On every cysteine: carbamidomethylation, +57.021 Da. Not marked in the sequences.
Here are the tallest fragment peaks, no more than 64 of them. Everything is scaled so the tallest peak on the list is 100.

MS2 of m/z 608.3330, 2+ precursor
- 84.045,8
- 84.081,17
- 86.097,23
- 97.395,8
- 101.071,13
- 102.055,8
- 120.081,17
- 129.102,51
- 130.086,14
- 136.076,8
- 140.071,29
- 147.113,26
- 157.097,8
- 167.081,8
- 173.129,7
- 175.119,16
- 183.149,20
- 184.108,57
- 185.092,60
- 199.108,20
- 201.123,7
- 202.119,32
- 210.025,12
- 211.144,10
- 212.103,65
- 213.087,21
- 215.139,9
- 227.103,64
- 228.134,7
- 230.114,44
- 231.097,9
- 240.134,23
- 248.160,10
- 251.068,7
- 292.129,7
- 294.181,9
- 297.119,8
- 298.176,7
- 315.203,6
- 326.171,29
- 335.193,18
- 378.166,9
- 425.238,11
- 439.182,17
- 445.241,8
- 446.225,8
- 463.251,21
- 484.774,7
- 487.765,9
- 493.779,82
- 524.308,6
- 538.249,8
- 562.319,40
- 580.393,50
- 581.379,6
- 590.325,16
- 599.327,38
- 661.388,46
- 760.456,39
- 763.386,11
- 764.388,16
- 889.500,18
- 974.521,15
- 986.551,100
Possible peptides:
  QTPEVVVQSTK (99%)
Molecular formula: C52H90N14O19
Monoisotopic mass: 1214.6507 Da
Matched intensity: 64%
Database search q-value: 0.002
Source protein: Class II aldolase/adducin N-terminal domain-containing protein (PLOB_00030445, A0ABN8NVV3)
Residues: 468-478
Organism: Porites lobata
Fragment matches:
ion	m/z
y9	986.55
y9 2+	493.78
b2-H2O	212.10
internal PE	227.10
y1-H2O	129.10
y6	661.39
b2	230.11
y5	562.32
y7	760.46
precursor-H2O 2+	599.33
a2	202.12
internal PEV	326.17
y1	147.11
b2-NH3	213.09
y4	463.25
internal TP	199.11
y3	335.19
y8	889.50
b4-NH3	439.18
imm K-NH3	84.08
y1-NH3	130.09
a1	101.07
internal PEVV	425.24
y2	248.16
y4-NH3	446.23
imm E-H2O	84.05
y4-H2O	445.24
imm E	102.06
b5-NH3	538.25
y9-H2O 2+	484.77
internal VQ	228.13
internal PEVVV	524.31

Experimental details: The sample was sourced from Porites lobata. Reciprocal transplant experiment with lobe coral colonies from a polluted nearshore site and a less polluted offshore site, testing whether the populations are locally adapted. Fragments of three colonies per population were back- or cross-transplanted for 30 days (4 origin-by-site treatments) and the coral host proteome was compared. Coral host S9 fraction in 6 M urea, centrifuged to remove zooxanthellae; reduced, alkylated, trypsin-digested; nanoLC C18 (5-35% acetonitrile, 90 min) on Q Exactive, top-20 DDA, triplicate injections, QC every 5th injection. Experimental condition: material: coral fragment; extract: host S9 post-mitochondrial protein fraction, tryptic digest. Digestion: trypsin. Instrument: Q Exactive, HCD.